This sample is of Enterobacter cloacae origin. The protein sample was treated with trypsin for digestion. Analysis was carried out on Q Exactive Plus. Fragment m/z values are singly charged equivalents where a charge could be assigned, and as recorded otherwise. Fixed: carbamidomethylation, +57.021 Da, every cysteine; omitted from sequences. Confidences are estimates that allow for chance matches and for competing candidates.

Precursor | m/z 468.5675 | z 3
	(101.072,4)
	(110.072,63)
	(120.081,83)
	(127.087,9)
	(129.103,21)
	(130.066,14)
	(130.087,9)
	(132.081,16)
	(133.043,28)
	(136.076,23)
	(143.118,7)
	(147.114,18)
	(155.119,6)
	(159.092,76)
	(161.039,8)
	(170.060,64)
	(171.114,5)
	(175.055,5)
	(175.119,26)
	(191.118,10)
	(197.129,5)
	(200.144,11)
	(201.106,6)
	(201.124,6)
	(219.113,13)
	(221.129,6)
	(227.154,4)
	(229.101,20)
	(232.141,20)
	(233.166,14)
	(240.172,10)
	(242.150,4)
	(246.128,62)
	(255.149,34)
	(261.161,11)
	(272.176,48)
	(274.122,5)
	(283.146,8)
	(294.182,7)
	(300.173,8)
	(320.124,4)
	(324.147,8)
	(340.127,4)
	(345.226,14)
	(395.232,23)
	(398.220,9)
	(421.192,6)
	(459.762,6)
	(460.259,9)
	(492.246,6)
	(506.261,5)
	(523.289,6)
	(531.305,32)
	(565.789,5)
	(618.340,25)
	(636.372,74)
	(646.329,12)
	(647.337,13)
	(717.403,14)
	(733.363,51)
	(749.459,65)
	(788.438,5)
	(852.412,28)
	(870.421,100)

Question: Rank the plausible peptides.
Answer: CLFIHSDWLGR
Certainty: 99%

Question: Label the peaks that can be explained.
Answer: 110.07 is Imm-H | 120.08 is Imm-F | 133.04 is a1 | 143.12 is internal-LG-CO | 159.09 is Imm-W | 171.11 is internal-LG | 175.12 is y1 | 232.14 is y2 | 233.17 is internal-LF-CO | 246.13 is a2 | 261.16 is internal-LF | 272.18 is internal-WL-CO | 274.12 is b2 | 300.17 is internal-WL | 340.13 is internal-HSD | 345.23 is y3 | 398.22 is internal-FIH | 421.19 is b3 | 531.31 is y4 | 565.79 is y9(2+) | 646.33 is y5 | 733.36 is y6 | 852.41 is y7-H2O | 870.42 is y7

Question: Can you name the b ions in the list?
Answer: b2 and b3.

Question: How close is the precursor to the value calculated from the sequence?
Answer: With a calculated m/z of 468.5678, the error comes to -0.7 ppm.